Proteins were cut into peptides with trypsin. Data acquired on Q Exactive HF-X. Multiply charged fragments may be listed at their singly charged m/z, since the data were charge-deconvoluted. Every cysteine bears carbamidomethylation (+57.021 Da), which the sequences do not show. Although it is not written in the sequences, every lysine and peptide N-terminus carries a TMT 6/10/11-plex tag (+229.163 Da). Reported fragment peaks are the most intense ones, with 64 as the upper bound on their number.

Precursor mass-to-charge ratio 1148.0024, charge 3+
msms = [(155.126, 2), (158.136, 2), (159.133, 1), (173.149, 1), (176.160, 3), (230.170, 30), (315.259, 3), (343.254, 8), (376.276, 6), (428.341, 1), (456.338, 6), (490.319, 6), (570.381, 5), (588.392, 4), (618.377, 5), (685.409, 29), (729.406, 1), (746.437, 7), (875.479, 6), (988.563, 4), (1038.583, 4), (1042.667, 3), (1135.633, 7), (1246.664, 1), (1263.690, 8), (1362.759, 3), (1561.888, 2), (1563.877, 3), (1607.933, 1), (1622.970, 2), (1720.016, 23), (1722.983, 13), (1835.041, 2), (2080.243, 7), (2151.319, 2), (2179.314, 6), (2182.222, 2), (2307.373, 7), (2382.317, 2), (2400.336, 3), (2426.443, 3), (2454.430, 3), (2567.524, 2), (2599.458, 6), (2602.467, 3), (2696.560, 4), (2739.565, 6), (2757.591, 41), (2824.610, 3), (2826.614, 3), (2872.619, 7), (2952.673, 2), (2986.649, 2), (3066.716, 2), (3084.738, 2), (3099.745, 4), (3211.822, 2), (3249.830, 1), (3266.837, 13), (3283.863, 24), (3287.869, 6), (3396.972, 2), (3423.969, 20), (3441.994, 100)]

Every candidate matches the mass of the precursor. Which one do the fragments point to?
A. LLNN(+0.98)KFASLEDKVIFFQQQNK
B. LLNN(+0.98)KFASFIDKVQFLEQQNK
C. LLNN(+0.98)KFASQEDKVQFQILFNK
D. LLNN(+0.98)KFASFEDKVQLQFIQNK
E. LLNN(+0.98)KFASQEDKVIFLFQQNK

Pick B, LLNN(+0.98)KFASFIDKVQFLEQQNK. The matched b and y ions number 19 for A, 32 for B, 15 for C, 17 for D and 19 for E.

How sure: 98%
Peak identities: 230.170 = cleaved tag, 315.259 = a(1), 343.254 = b(1), 376.276 = y(1), 428.341 = a(2), 456.338 = b(2), 490.319 = y(2), 570.381 = b(3), 618.377 = y(3), 685.409 = b(4), 729.406 = y(4)-17, 746.437 = y(4), 875.479 = y(5), 988.563 = y(6), 1042.667 = b(5), 1135.633 = y(7), 1246.664 = y(8)-17, 1263.690 = y(8), 1362.759 = y(9), 1720.016 = y(10), 1722.983 = b(11), 1835.041 = y(11), 2080.243 = b(12), 2151.319 = a(13), 2179.314 = b(13), 2182.222 = y(14), 2307.373 = b(14), 2382.317 = y(16)-18, 2400.336 = y(16), 2426.443 = a(15), 2454.430 = b(15), 2567.524 = b(16), 2696.560 = b(17), 2739.565 = y(17)-18, 2757.591 = y(17), 2824.610 = b(18), 2872.619 = y(18), 2952.673 = b(19), 2986.649 = y(19), 3066.716 = b(20), 3099.745 = y(20), 3441.994 = precursor